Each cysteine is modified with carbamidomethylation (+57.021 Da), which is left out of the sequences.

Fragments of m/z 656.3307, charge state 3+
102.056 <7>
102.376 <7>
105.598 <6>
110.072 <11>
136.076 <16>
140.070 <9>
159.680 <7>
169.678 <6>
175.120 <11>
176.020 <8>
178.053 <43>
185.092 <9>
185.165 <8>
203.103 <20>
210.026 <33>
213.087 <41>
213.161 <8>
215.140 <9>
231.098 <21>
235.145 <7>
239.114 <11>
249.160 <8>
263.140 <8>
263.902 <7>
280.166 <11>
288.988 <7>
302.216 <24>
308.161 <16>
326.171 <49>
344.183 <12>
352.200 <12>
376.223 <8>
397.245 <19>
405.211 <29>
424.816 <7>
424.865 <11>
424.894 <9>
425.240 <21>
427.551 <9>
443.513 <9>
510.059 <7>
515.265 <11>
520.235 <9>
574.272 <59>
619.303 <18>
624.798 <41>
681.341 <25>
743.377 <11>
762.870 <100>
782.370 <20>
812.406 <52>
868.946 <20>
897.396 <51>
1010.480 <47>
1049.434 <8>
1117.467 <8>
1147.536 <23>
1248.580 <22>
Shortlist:
1. ETLVYLTHLDYVDTER (prob. 0.99)
PTMs: none
Calculated monoisotopic mass: 1965.9684 Da
Intensity explained: 73%
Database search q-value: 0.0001
Protein's organism: Homo sapiens
Precursor neutral mass: 1965.970 Da
Order taken from the database: E1-T2, T14-E15
Ion assignments:
102.056 <7> = a1
102.376 <7> = unknown
105.598 <6> = unknown
110.072 <11> = imm. H
136.076 <16> = imm. Y
140.070 <9> = unknown
159.680 <7> = unknown
169.678 <6> = unknown
175.120 <11> = y1
176.020 <8> = unknown
178.053 <43> = unknown
185.092 <9> = unknown
185.165 <8> = int LV-CO
203.103 <20> = a2
210.026 <33> = unknown
213.087 <41> = b2-H2O
213.161 <8> = int LV
215.140 <9> = int TL
231.098 <21> = b2
235.145 <7> = int VY-CO
239.114 <11> = int TH
249.160 <8> = unknown
263.140 <8> = int VY
263.902 <7> = unknown
280.166 <11> = unknown
288.988 <7> = unknown
302.216 <24> = unknown
308.161 <16> = unknown
326.171 <49> = b3-H2O
344.183 <12> = b3
352.200 <12> = int LTH
376.223 <8> = int LVY
397.245 <19> = unknown
405.211 <29> = y3
424.816 <7> = unknown
424.865 <11> = unknown
424.894 <9> = unknown
425.240 <21> = b4-H2O
427.551 <9> = unknown
443.513 <9> = unknown
510.059 <7> = unknown
515.265 <11> = int YLTH
520.235 <9> = y4
574.272 <59> = y9²⁺
619.303 <18> = y5
624.798 <41> = y10²⁺
681.341 <25> = y11²⁺
743.377 <11> = unknown
762.870 <100> = y12²⁺
782.370 <20> = y6
812.406 <52> = y13²⁺
868.946 <20> = y14²⁺
897.396 <51> = y7
1010.480 <47> = y8
1049.434 <8> = unknown
1117.467 <8> = unknown
1147.536 <23> = y9
1248.580 <22> = y10

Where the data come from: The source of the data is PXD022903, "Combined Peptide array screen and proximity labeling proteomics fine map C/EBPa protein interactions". The sample was prepared from Homo sapiens. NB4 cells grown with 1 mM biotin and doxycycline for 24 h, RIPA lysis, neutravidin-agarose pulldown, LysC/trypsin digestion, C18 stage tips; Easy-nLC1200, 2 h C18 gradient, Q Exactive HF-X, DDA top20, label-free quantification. The sample: strain: NB4; material: cells; genotype: BirA* ligase only (control); extract: neutravidin pulldown of biotinylated proteins; method: BioID, label-free DDA, Q Exactive HF-X. Proteolysis: trypsin. Precursors were fragmented using HCD.